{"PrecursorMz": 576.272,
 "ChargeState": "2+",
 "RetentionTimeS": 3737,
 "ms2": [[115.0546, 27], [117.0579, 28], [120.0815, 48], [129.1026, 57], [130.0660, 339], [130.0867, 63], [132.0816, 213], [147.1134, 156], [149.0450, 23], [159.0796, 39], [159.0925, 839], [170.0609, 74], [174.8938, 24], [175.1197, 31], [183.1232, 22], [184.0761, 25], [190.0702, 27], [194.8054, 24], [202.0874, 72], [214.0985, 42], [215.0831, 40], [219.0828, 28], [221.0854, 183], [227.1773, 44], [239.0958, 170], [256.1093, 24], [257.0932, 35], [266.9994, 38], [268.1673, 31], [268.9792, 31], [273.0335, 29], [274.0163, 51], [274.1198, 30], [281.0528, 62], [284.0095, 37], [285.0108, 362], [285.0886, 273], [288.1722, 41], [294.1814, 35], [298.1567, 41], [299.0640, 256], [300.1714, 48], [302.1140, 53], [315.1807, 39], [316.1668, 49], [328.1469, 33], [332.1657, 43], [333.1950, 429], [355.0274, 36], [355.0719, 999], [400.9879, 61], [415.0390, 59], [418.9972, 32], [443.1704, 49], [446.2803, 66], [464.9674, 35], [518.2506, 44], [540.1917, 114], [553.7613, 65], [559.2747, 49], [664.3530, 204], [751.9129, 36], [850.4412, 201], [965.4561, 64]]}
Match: WDWSMLWK
Reliability: firm
Molecular formula: C57H74N12O12S; Protein: N-acetylgalactosaminyltransferase 7 (GALNT7, Q86SF2); Taxon: Homo sapiens; Measured neutral mass: 1150.529 Da; Order taken from the database: S4-M5
Annotation: 129.10 y1-H2O | 130.09 y1-NH3 | 147.11 y1 | 159.09 imm W | 274.12 a2 | 302.11 b2 | 315.18 y2-H2O | 316.17 y2-NH3 | 332.17 internal SML | 333.20 y2 | 446.28 y3 | 664.35 y5 | 850.44 y6 | 965.46 y7

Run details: Species: Homo sapiens. How were the ions fragmented? By HCD.